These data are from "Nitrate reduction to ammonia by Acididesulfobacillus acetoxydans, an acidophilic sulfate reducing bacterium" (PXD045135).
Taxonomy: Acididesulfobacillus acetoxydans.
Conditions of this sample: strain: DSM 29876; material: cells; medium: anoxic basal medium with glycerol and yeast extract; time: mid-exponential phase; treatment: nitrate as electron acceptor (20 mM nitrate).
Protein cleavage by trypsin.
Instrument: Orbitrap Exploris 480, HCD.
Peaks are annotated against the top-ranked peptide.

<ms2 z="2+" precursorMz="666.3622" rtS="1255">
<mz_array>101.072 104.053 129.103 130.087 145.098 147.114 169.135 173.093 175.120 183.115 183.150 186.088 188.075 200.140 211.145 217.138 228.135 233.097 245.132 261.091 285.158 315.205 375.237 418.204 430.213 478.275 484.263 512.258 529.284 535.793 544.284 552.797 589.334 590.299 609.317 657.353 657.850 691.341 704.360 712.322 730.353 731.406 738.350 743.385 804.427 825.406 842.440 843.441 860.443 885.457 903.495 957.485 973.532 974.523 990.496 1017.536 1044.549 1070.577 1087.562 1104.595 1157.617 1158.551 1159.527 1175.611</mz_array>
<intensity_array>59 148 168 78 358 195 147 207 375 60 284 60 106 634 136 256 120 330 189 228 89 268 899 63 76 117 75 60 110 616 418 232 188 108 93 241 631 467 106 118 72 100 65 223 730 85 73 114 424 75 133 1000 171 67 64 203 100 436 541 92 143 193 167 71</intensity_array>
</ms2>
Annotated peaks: 175.12 is y1 | 183.15 is int IP-CO | 200.14 is a2 | 211.15 is int IP | 228.14 is b2 | 245.13 is int PF | 375.24 is y3 | 535.79 is b9 2+ | 544.28 is y9-NH3 2+ | 552.80 is y9 2+ | 589.33 is y5 | 657.35 is precursor-H2O 2+ | 657.85 is precursor-NH3 2+ | 704.36 is y6 | 730.35 is int PFRDVD | 743.39 is b6 | 842.44 is y7-H2O | 843.44 is y7-NH3 | 957.49 is b8 | 990.50 is y8-NH3 | 1070.58 is b9 | 1087.56 is y9-NH3 | 1104.60 is y9 | 1157.62 is b10
Peptide call: NIPFRDVDISR
Estimated confidence: near certain, 99%
PTMs: none
Calculated monoisotopic mass: 1330.6993 Da
Mass error: +7.9 ppm
Intensity explained: 54%
Backbone bonds with an ion: 6 of 10
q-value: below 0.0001
Source protein: Glutaredoxin (DEACI_2470, A0A8S0WZ48)
Protein positions: 25-35
Observed mass: 1330.710 Da